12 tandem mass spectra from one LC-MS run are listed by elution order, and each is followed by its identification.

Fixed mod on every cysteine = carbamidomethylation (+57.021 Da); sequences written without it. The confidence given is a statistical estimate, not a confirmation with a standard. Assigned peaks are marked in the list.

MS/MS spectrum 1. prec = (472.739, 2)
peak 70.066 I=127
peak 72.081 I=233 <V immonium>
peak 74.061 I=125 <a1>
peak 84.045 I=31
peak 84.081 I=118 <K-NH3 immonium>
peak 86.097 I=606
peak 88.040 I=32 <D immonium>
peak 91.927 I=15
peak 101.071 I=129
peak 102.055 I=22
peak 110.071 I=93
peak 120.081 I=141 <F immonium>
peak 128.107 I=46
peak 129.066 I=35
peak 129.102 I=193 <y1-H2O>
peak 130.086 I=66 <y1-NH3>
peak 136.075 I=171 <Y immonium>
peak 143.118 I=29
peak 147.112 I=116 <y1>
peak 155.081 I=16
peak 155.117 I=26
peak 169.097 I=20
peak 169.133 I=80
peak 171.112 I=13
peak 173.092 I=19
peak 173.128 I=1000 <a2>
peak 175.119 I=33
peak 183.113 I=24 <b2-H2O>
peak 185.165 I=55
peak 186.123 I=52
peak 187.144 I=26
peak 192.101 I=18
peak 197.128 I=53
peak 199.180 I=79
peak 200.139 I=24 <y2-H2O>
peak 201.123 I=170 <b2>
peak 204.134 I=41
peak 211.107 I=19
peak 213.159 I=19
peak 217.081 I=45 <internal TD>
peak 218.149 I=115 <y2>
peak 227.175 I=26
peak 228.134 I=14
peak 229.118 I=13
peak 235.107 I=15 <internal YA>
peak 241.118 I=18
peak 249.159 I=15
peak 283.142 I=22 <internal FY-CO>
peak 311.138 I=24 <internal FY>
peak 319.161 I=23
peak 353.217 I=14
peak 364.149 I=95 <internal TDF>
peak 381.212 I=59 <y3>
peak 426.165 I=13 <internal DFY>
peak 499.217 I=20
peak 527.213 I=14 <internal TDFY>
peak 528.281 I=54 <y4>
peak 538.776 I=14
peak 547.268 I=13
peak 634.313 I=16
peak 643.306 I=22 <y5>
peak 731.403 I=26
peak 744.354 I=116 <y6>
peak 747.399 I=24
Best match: TVTDFYAK
Probability: 0.99
Not ruled out: none

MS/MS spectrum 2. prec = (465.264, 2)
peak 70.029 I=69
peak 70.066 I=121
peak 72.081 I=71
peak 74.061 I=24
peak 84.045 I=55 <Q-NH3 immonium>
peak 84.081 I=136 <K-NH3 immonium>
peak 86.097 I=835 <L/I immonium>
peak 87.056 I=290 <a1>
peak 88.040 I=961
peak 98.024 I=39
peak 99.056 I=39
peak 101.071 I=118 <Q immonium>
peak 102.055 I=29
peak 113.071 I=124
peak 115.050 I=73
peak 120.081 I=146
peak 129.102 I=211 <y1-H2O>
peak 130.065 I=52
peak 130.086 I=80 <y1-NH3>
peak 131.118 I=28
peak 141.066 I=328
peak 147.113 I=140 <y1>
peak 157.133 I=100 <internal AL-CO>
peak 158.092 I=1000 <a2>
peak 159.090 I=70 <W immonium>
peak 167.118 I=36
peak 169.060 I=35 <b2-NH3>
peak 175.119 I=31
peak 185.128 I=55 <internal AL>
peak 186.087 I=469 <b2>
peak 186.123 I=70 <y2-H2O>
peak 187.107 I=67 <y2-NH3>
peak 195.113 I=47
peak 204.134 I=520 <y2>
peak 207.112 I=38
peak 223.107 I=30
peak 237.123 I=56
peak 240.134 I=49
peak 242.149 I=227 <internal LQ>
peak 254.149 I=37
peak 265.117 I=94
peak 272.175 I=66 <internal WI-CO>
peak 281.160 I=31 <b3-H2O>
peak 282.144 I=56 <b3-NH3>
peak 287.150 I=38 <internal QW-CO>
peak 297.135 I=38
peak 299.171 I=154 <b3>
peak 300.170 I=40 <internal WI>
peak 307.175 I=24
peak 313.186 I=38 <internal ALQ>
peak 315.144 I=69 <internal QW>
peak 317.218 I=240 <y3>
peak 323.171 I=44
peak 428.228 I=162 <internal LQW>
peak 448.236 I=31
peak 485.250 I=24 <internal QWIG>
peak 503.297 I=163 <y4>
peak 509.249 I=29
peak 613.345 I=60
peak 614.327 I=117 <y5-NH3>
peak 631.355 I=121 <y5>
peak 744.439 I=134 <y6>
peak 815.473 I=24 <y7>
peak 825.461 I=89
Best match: NALQWIGK
Probability: 0.99
Not ruled out: none

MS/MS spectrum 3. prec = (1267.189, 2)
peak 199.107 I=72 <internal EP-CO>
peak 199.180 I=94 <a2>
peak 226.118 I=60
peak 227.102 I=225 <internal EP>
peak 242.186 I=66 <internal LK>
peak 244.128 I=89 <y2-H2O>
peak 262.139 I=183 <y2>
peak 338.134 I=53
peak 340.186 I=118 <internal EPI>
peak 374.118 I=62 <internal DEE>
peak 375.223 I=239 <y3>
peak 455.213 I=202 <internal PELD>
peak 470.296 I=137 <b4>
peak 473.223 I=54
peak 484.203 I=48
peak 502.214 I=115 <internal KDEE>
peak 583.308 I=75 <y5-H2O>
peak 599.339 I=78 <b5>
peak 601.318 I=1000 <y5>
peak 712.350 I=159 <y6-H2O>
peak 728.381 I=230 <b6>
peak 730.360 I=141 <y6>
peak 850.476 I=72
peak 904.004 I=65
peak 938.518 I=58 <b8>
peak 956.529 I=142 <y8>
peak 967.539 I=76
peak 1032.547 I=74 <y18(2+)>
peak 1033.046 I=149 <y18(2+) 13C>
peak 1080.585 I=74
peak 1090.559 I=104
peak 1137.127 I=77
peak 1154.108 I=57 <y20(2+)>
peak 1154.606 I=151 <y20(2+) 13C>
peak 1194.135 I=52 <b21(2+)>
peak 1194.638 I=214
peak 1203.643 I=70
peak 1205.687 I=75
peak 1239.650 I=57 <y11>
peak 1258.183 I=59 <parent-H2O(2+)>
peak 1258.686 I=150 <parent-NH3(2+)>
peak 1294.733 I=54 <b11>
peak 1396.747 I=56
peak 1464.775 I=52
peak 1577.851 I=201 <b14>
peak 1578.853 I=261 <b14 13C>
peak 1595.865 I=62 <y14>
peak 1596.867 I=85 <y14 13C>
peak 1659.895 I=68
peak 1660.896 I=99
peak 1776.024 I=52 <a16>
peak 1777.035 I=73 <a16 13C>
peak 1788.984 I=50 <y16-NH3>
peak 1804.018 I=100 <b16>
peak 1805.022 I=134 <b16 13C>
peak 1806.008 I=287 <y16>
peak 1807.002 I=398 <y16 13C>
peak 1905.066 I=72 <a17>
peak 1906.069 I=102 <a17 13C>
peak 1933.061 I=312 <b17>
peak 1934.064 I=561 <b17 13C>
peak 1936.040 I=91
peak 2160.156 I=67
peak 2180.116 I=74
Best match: ILKDEEPITVRPADLIEPELDK
Probability: 0.99
Not ruled out: none

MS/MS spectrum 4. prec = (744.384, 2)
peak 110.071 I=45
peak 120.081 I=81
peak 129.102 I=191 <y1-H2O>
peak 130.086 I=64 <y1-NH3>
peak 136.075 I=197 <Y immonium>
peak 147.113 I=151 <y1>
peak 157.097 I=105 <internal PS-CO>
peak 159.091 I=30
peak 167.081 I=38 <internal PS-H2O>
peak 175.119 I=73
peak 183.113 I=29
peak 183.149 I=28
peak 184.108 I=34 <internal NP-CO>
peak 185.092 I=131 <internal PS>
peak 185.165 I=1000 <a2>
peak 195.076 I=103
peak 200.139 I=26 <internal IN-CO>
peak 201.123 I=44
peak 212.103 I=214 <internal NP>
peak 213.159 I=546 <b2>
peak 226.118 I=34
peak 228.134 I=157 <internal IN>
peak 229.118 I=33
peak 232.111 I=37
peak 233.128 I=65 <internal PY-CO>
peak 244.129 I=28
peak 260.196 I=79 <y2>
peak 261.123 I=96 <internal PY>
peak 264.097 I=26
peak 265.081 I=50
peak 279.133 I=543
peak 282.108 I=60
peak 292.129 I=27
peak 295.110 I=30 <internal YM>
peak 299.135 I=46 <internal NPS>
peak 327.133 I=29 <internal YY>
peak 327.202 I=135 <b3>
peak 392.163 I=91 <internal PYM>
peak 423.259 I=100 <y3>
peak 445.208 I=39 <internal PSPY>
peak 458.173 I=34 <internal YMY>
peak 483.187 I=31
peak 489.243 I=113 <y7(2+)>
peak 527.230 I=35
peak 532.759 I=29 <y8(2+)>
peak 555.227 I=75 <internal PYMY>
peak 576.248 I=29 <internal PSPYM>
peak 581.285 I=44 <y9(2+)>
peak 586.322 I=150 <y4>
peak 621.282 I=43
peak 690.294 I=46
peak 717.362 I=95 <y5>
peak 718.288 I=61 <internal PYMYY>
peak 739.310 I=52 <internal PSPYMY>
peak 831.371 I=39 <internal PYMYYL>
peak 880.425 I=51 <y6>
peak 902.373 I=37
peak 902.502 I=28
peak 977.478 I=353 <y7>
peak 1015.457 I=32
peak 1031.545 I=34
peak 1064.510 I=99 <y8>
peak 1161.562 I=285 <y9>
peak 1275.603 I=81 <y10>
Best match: VINPSPYMYYLK
Probability: 0.99
Not ruled out: none

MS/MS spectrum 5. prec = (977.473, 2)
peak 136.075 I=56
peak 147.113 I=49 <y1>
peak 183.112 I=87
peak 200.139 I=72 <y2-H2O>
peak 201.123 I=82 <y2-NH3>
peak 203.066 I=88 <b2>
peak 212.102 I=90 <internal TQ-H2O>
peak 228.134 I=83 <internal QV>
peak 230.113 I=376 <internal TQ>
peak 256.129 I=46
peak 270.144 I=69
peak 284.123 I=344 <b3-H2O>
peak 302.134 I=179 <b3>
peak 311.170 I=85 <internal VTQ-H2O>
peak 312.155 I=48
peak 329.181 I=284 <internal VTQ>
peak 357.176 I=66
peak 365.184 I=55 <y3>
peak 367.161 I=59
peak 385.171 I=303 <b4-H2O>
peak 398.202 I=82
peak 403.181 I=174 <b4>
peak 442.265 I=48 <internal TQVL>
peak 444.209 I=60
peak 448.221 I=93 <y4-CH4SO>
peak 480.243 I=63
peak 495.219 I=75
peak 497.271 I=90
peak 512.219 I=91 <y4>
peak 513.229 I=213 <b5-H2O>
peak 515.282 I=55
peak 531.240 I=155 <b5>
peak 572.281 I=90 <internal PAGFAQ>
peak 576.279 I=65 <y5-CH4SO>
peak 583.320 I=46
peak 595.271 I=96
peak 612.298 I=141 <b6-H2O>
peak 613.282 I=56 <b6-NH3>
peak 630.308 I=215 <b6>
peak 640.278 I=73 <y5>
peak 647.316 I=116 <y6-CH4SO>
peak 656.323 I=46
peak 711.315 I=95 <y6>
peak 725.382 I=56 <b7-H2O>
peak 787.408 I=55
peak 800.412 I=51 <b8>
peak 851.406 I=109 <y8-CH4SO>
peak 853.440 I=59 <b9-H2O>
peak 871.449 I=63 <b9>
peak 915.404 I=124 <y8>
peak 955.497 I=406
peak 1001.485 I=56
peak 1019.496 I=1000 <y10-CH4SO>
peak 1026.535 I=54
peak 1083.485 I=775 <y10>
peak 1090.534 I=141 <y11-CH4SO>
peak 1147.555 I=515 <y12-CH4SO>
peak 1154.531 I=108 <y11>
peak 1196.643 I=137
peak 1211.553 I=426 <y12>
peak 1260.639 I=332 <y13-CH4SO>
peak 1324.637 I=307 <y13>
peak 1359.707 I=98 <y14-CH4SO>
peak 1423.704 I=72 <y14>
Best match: DSVTQVLGAPAGFAQM[+15.9949]M[+15.9949]AK
Probability: 0.99
Not ruled out: none

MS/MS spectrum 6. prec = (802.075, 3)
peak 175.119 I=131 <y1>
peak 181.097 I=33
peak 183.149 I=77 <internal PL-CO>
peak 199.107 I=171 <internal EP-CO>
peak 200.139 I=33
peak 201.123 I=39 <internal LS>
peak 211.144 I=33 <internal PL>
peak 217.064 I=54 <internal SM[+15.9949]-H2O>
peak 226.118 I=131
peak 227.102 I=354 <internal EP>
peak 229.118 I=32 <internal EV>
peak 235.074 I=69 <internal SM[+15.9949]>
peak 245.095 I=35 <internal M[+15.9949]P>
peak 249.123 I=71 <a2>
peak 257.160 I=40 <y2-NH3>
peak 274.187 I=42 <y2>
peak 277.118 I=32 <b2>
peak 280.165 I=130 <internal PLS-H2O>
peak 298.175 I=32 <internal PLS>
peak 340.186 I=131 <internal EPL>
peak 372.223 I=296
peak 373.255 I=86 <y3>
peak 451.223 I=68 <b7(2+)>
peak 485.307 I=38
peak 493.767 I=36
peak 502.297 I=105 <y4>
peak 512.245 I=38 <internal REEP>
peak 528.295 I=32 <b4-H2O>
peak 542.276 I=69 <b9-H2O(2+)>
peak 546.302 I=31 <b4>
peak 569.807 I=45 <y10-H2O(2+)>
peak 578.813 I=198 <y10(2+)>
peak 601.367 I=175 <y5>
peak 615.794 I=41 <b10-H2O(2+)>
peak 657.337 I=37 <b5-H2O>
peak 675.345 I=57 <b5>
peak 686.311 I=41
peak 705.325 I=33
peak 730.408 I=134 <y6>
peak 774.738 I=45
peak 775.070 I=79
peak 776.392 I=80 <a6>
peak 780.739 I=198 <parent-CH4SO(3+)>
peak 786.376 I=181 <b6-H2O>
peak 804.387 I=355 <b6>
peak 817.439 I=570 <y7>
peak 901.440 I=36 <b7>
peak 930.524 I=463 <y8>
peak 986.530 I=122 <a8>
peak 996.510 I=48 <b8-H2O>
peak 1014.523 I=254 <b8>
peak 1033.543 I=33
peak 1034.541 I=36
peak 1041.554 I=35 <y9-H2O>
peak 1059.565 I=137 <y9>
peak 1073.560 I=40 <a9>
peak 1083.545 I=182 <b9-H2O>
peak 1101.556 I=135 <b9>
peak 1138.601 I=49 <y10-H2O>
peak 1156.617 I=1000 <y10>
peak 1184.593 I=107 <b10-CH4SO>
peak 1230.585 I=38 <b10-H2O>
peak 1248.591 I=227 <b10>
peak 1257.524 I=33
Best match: EFLREEPLSM[+15.9949]PELSEVEVVR
Probability: 0.99
Not ruled out: none

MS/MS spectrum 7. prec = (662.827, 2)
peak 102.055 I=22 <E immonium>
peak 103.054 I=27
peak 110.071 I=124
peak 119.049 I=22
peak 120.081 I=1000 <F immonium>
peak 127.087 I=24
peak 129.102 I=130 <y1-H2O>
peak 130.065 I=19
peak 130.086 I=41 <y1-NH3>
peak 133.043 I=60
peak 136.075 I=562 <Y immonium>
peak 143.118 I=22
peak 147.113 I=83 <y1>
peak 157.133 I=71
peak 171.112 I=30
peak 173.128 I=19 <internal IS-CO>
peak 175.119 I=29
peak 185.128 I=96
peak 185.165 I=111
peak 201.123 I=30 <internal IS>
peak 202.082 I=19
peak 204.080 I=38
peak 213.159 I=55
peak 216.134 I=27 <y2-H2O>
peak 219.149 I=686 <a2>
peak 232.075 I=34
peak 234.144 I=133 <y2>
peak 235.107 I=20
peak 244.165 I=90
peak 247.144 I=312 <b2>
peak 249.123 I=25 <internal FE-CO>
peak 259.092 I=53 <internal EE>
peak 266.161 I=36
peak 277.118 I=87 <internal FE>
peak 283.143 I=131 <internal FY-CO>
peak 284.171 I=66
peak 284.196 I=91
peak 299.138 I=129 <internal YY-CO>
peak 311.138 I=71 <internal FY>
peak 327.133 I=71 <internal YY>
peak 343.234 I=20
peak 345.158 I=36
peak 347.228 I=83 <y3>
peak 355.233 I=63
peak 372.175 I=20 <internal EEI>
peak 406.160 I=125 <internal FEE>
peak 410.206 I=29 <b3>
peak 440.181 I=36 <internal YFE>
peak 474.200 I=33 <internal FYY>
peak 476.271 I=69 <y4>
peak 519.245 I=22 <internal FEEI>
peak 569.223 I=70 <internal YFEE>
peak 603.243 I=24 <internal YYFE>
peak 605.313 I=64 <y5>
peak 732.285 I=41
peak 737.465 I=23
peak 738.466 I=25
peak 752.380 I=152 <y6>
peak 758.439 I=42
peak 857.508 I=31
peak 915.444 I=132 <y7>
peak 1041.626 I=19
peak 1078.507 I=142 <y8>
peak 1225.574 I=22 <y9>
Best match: VFYYFEEISK
Probability: 0.99
Not ruled out: none
Looks chimeric with: ALVALVTSGGIVPK [z=2] - b2 (185.128) | y2 (244.165) | b3 (284.196) | y3 (343.234) | b4 (355.233) | y8 (758.439) | y9 (857.508) | y11 (1041.626)

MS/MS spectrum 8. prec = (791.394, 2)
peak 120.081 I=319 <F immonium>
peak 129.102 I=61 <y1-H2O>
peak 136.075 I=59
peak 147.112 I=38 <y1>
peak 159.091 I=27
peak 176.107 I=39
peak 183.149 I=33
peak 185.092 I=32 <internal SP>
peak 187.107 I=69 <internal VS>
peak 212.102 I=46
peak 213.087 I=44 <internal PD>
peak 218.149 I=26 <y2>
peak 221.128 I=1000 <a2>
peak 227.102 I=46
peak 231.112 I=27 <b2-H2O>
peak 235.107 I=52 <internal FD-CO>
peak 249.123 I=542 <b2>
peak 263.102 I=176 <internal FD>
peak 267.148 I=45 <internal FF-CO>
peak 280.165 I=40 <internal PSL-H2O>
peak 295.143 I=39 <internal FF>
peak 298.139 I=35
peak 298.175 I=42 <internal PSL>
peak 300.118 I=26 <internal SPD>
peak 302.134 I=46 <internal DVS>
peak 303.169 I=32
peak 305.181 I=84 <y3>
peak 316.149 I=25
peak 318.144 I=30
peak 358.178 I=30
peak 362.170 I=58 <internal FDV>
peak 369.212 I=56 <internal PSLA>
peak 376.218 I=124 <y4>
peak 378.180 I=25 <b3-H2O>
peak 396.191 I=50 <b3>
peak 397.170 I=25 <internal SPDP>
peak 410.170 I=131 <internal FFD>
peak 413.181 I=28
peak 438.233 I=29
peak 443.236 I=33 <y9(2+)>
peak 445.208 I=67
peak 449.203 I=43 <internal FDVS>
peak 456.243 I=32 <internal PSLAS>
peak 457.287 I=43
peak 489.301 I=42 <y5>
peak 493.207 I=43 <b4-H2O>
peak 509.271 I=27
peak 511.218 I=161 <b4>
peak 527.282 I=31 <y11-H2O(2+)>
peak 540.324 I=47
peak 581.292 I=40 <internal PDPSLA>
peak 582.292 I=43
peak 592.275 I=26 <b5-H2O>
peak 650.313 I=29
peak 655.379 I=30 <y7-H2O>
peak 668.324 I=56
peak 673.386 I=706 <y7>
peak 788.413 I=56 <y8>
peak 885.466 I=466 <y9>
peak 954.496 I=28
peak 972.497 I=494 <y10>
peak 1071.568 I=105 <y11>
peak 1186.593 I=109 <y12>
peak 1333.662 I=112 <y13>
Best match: TFFDVSPDPSLASAK
Probability: 0.99
Not ruled out: none

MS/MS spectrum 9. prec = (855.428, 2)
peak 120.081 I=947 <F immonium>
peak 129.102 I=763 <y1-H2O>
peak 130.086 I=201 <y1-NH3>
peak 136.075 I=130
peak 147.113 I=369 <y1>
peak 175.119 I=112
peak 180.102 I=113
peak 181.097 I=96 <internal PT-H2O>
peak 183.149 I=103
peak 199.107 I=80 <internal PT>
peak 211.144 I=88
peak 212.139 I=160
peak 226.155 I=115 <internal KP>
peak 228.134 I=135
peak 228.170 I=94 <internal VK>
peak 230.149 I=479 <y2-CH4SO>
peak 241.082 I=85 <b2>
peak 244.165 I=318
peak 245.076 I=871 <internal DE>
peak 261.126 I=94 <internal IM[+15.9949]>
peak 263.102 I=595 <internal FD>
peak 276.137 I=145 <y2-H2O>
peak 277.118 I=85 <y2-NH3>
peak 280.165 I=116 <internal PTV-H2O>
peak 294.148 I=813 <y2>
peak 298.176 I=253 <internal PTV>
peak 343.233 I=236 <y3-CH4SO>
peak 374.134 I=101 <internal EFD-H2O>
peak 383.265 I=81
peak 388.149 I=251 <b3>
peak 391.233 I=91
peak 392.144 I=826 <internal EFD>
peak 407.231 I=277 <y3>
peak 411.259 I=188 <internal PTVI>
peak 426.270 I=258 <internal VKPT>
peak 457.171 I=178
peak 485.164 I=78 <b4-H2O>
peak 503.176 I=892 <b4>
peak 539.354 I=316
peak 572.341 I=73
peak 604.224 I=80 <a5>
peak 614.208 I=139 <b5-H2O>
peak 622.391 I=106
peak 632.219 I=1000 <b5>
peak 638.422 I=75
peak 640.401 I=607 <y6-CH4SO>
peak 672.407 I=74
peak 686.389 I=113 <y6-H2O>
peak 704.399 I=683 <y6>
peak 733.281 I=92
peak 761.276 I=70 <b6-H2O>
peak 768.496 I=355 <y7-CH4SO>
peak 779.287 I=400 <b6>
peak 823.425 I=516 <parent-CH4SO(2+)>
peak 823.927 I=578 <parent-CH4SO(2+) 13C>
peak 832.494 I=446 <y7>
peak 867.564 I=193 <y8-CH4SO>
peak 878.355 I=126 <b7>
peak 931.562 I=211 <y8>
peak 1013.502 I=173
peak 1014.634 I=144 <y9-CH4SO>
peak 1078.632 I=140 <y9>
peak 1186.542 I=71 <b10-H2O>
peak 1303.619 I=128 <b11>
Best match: [-17.0265]-QEFDEFVKPTVIM[+15.9949]K
Probability: 0.99
Not ruled out: none

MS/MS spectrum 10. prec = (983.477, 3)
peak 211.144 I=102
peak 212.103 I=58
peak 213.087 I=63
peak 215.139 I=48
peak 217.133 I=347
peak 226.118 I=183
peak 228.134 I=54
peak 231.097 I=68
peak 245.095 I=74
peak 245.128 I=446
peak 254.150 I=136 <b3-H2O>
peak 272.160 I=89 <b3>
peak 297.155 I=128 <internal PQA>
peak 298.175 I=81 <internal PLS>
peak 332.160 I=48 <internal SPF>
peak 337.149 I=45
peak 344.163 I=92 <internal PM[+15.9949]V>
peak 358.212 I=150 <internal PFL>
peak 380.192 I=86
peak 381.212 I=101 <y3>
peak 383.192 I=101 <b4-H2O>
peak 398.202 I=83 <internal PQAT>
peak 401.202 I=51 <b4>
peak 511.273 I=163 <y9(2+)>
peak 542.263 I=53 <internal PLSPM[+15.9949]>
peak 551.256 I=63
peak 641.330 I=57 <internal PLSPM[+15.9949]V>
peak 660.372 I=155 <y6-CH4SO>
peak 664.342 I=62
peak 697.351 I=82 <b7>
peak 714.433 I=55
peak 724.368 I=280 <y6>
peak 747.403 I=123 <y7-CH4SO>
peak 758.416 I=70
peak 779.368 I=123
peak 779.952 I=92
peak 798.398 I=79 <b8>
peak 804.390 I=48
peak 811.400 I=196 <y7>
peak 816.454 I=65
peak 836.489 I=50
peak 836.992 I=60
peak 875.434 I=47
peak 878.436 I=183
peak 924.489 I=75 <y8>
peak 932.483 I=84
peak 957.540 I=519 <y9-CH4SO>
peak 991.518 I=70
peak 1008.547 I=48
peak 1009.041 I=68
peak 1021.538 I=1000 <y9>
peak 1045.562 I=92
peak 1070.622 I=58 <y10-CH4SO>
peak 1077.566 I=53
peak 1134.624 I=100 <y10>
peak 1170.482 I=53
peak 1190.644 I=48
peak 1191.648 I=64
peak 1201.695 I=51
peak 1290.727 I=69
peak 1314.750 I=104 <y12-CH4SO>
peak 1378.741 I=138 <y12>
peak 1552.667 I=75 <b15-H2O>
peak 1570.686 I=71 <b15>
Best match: GITEPQATFSSCFGSPFLPLSPM[+15.9949]VYAK
Probability: 0.90
Not ruled out: none

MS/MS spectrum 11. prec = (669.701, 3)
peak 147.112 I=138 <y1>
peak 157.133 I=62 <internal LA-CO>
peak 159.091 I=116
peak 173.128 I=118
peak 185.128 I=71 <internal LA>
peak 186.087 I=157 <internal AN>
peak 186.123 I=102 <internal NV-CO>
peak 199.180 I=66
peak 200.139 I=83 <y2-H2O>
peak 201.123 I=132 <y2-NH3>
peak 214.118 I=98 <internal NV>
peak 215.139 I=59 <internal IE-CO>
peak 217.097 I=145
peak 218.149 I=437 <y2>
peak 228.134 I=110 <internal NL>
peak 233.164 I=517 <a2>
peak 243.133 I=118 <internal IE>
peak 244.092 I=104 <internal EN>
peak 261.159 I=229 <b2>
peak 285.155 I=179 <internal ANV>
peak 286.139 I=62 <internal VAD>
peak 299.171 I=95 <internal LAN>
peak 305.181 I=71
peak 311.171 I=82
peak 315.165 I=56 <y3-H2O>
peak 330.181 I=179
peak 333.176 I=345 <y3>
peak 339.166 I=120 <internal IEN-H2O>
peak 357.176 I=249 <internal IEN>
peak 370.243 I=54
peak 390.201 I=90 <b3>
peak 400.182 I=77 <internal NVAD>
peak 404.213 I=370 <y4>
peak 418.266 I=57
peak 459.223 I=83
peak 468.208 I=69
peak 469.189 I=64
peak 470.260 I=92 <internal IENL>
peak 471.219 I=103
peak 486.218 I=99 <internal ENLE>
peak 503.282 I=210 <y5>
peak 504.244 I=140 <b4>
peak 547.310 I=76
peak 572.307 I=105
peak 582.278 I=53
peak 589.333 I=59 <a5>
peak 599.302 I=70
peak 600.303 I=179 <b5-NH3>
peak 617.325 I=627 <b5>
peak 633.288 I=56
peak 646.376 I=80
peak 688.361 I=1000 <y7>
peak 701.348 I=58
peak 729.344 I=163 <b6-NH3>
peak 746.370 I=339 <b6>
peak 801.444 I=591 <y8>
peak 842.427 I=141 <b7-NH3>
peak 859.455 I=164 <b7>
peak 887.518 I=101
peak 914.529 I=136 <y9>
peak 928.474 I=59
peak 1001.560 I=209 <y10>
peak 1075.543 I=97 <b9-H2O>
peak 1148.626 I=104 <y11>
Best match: FIENLEIFSLLANVADAK
Probability: 0.99
Not ruled out: none

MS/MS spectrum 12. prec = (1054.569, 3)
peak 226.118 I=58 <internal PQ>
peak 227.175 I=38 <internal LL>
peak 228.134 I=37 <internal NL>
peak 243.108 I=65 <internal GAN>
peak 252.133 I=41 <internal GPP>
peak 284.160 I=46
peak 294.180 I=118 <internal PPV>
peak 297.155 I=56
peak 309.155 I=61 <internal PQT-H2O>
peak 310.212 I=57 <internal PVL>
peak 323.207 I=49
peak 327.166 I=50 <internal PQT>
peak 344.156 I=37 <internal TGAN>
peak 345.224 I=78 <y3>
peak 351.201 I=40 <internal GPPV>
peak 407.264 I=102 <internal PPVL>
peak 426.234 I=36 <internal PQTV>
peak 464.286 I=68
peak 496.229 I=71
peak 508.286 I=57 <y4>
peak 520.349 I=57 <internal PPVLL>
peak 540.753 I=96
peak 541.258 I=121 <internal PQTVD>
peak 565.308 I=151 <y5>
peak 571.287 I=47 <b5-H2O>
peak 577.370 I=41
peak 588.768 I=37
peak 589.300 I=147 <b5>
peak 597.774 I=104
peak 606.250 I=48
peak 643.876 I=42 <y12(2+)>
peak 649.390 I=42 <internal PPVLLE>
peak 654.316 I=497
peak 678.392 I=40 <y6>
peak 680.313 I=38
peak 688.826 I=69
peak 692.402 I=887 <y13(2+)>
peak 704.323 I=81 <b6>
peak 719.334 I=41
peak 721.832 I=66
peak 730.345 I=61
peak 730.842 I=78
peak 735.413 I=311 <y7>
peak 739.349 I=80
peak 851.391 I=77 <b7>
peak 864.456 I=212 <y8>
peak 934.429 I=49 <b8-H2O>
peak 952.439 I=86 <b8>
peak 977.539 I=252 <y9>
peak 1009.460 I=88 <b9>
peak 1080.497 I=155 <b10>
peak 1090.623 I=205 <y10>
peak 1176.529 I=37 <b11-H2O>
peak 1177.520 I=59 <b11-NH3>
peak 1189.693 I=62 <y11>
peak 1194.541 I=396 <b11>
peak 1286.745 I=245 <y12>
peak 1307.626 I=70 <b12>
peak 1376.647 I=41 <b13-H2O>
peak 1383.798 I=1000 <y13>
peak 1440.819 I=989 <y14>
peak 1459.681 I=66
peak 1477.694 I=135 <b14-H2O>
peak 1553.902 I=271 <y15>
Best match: YPQTVDFTGANLSTLLGPPVLLEGLGYGLR
Probability: 0.95
Not ruled out: PYQTVDFTGANLSTLLGPPVLLEGLGYGLR (confidence 0.05)
Two adjacent residues could be the other way round.

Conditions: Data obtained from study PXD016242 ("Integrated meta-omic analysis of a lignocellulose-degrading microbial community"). A cellulose-degrading, methane-producing microbial consortium (SEM1b) enriched from a biogas reactor was grown on spruce cellulose and sampled over its life cycle at eight time points in triplicate flasks. Metaproteomics, with metatranscriptomics and metabolomics, was used to estimate absolute protein and RNA levels and protein-to-RNA ratios per population over time. Experimental condition: organism: SEM1b microbial consortium (Ruminiclostridium thermocellum, Coprothermobacter proteolyticus, Methanothermobacter thermautotrophicus and others); material: cells from culture; medium: spruce cellulose medium; time: 18 h. enzyme=trypsin. Note that the data were acquired on Q Exactive with HCD fragmentation.